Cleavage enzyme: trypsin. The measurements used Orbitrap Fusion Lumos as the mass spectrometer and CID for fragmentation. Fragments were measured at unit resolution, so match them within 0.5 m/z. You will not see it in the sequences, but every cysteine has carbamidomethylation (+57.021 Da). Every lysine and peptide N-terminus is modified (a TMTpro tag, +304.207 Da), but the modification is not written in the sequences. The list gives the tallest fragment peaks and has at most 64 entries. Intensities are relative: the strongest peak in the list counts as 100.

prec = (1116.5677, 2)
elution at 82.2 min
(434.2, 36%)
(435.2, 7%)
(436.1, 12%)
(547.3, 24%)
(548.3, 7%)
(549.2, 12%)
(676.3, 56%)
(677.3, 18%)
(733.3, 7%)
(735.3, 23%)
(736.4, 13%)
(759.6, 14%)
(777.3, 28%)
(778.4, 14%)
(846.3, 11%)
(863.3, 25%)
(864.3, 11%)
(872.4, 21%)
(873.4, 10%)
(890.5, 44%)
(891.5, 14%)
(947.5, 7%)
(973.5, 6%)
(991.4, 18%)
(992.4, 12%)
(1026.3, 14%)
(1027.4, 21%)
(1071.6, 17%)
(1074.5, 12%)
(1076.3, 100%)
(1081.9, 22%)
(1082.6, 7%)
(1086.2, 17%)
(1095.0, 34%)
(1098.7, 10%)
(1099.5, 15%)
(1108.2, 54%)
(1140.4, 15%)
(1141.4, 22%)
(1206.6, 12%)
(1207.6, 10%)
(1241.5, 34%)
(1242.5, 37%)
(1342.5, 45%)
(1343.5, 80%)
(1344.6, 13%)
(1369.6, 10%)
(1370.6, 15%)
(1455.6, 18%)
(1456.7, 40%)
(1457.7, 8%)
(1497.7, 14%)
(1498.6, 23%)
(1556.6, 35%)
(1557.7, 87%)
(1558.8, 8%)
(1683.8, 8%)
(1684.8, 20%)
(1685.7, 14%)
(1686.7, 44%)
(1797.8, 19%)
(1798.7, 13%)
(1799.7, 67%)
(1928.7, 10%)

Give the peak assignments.
y3 +CTR (436.1), y4 +L (549.2), y5 +W (735.3), y6 +Q (863.3), y7 +Y (1026.3), y8 +N (1140.4), y9 +T (1241.5), y10 +T (1342.5), y11 +L (1455.6), y12 +T (1556.6), y13 +E (1685.7), b1 +E (434.2), b2 +L (547.3), b3 +E (676.3), b4 +T (777.3), b5 +L (890.5), b6 +T (991.4), b8 +TN (1206.6), b9 +Y (1369.6), b10 +Q (1497.7), b11 +W (1683.8), y6-NH3 (846.3), b5-H2O (872.4), b6-H2O (973.5), b7-H2O (1074.5), b1 iso1 (435.2), b2 iso1 (548.3), b3 iso1 (677.3), y5 iso1 (736.4), b4 iso1 (778.4), y6 iso1 (864.3), b5-H2O iso1 (873.4), b5 iso1 (891.5), b6 iso1 (992.4), b8 iso1 (1207.6)

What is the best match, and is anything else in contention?
ELETLTTNYQWLCTR (confidence 0.99)

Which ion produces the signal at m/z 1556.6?
m/z: 1556.6 | Ion: y12 | Description: the last 12 residues (TLTTNYQWLCTR), charge 1+

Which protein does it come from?
Dystrophin (DMD, P11532), residues 1239 to 1253.

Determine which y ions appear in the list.
y3, y4, y5, y6, y7, y8, y9, y10, y11, y12 and y13.

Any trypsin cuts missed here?
No missed sites.